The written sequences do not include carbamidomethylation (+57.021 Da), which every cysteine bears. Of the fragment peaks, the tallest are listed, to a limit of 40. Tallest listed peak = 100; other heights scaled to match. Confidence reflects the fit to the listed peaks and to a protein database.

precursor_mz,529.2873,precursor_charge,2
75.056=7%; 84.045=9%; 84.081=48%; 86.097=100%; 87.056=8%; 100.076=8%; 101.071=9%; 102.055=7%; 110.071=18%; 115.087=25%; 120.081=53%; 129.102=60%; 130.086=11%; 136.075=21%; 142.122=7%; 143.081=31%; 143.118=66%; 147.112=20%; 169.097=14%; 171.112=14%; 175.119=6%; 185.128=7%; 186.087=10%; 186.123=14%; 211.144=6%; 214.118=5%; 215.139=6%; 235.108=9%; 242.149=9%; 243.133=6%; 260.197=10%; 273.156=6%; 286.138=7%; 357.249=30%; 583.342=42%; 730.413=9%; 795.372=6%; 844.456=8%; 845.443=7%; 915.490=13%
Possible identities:
1. AAANFPEPLK, very high
Molecular formula: C49H76N12O14
Error: -0.3 ppm
Explained intensity: 69%
Bonds covered: 7 of 9
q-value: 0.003
Protein: Type IV secretory pathway, VirJ component (SAMN05444388_104401, A0A1M5N351)
Termini: one end was not made by the enzyme
Matched peaks:
86.097: imm(L/I)
129.102: y1-H2O
120.081: imm(F)
84.081: imm(K-NH3)
583.342: y5
143.081: b2
357.249: y3
115.087: a2
147.112: y1
186.123: a3
915.490: y8
130.086: y1-NH3
186.087: internal AN
260.197: y2
730.413: y6
84.045: imm(E-H2O)
87.056: imm(N)
844.456: y7
102.055: imm(E)
211.144: internal PL
214.118: b3

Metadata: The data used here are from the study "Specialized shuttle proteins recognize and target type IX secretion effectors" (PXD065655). Sample from Flavobacterium johnsoniae. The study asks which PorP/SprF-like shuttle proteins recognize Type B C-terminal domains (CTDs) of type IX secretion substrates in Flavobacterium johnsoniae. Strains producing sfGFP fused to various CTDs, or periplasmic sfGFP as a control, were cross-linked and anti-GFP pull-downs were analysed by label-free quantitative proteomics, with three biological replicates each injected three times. Enzymatic digestion was performed using trypsin. The experiment used Q Exactive Plus as its mass spectrometer. Where isotope peaks gave a fragment's charge, it was converted to its singly charged m/z.